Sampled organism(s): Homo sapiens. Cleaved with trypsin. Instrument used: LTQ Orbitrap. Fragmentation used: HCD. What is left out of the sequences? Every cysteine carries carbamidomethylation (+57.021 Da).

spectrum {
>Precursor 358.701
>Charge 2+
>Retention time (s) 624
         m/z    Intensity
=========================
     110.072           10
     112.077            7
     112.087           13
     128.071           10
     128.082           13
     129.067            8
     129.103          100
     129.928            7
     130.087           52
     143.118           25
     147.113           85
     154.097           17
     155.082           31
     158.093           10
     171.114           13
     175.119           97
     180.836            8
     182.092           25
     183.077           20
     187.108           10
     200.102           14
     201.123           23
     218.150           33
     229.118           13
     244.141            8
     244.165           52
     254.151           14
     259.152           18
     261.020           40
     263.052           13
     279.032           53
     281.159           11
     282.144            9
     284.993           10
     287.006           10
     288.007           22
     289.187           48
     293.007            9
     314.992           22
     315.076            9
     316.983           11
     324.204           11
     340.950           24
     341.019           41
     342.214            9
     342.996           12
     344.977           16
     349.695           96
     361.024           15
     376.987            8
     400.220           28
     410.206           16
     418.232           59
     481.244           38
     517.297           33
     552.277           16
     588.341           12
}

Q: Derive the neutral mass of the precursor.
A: 715.387 Da; that is (m/z − 1.00728) times 2.

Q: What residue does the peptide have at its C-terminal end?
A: That is lysine (K).

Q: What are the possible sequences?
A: QAVEAAK (99%)

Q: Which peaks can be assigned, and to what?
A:
* 147.113 = y1 +K
* 218.150 = y2 +A
* 289.187 = y3 +A
* 418.232 = y4 +E
* 517.297 = y5 +V
* 259.152 = y5(2+)
* 588.341 = y6 +A
* 200.102 = b2 +QA
* 129.103 = y1-H2O
* 130.087 = y1-NH3
* 201.123 = y2-NH3
* 400.220 = y4-H2O
* 182.092 = b2-H2O
* 183.077 = b2-NH3
* 281.159 = b3-H2O
* 282.144 = b3-NH3
* 410.206 = b4-H2O
* 481.244 = b5-H2O
* 552.277 = b6-H2O
* 349.695 = precursor-H2O(2+)
* 143.118 = AV-CO internal
* 171.114 = AV internal
* 229.118 = VE internal

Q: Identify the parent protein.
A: Small ribosomal subunit protein mS22 (MRPS22, P82650), residues 117 to 123.

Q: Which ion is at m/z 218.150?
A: At m/z 218.150 the ion is y2, which denotes the last 2 residues (AK), charge 1+.

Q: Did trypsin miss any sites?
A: No missed sites.